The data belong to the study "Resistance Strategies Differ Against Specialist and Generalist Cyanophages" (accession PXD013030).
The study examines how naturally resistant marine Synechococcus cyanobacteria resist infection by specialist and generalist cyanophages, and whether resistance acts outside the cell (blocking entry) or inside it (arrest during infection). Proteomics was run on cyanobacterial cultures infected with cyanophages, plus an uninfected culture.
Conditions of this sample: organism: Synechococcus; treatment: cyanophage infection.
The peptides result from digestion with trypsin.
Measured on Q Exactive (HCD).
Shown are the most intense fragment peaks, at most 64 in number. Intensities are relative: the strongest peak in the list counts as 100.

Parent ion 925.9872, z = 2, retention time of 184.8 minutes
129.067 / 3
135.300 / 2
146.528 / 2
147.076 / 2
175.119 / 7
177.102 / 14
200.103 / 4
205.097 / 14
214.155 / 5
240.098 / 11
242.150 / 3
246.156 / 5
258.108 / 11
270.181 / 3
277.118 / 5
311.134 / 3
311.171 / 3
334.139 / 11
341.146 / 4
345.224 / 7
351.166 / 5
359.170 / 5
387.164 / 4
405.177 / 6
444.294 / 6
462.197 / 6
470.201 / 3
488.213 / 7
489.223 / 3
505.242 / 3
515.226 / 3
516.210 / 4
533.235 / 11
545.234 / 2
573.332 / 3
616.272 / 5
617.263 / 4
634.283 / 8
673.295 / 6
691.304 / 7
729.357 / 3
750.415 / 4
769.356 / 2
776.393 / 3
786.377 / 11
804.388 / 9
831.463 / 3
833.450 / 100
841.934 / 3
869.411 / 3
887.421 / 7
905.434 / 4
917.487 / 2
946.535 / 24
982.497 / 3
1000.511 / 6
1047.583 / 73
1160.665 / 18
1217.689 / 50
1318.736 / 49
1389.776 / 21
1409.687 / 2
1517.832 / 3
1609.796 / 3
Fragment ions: 175.119 y1, 177.102 a2, 200.103 QA internal, 205.097 b2, 240.098 EQ-H2O internal, 246.156 y2, 258.108 EQ internal, 270.181 VVA internal, 277.118 FE internal, 334.139 b3, 345.224 y3, 387.164 FEQ-H2O internal, 405.177 FEQ internal, 444.294 y4, 462.197 b4, 505.242 a5, 515.226 b5-H2O, 516.210 b5-NH3, 533.235 b5, 573.332 y5, 616.272 b6-H2O, 634.283 b6, 673.295 b7-H2O, 691.304 b7, 750.415 y14-H2O++, 776.393 a8, 786.377 b8-H2O, 804.388 b8, 833.450 y7, 887.421 b9-H2O, 905.434 b9, 946.535 y8, 1000.511 b10-H2O, 1047.583 y9, 1160.665 y10, 1217.689 y11, 1318.736 y12, 1389.776 y13, 1517.832 y14
Putative peptide: GFEQATGITIPYEVVAR
Confidence: almost certain
Mods: none | Error: +1.3 ppm | Cleavages seen: 14 of 16 | Residues the ladder does not order: G1-F2, P11-Y12